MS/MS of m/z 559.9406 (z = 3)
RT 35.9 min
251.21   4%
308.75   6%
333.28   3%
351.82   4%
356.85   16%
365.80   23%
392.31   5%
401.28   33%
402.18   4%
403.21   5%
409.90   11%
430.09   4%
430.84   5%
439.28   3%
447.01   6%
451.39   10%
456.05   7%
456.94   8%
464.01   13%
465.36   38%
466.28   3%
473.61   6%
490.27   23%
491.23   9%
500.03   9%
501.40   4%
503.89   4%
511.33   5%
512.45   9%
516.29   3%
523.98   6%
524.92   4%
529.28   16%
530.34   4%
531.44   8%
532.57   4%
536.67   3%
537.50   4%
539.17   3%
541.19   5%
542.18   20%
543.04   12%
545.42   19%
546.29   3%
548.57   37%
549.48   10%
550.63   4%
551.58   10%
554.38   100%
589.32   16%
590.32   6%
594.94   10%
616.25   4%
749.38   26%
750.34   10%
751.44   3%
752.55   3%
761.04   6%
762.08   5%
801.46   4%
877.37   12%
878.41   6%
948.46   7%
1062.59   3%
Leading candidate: [+304.2071]-SHSNAQC[+57.0215]VSNNR (very high)
Theoretical neutral mass: 1676.7974 Da; Matched intensity: 44%; Backbone bonds with an ion: 10 of 11; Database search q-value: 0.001; From protein: Pericentriolar material 1 protein (PCM1, Q15154); Location: 562-573; Organism: Homo sapiens; Stretches of unproven order: none
Fragment assignments:
mz,ion
308.75,b3^2
365.80,b4^2
392.31,b1
401.28,b5^2
403.21,y3
439.28,y7^2
465.36,b6^2
490.27,y4
491.23,y4 13C
501.40,a2
511.33,b2-H2O
529.28,b2
530.34,b2 13C
545.42,b7^2
589.32,y5
590.32,y5 13C
594.94,b8^2
616.25,b3
749.38,y6
750.34,y6 13C
752.55,b11^2
801.46,b5
877.37,y7
878.41,y7 13C
948.46,y8
1062.59,y9

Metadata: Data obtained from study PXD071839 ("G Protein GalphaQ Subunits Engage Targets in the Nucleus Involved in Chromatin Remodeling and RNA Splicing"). The sample was taken from Homo sapiens. Biotin labeling (500 µM, 1 h), streptavidin pulldown, on-bead trypsin digestion, TMT10plex labeling, high-pH reversed-phase fractionation into 8 fractions; nano-LC C18 on Orbitrap Fusion with multinotch SPS-MS3; Proteome Discoverer 2.4. Sample details: strain: HEK293A; material: cells; extract: streptavidin pulldown of biotinylated proteins; multiplexed conditions: Galphaq(Q209L)-TurboID, Galphaq(wild type)-TurboID, TurboID-CaaX control. Digest: trypsin. Precursors were fragmented using CID; instrument: Orbitrap Fusion. Fragments were measured at unit resolution, so match them within 0.5 m/z.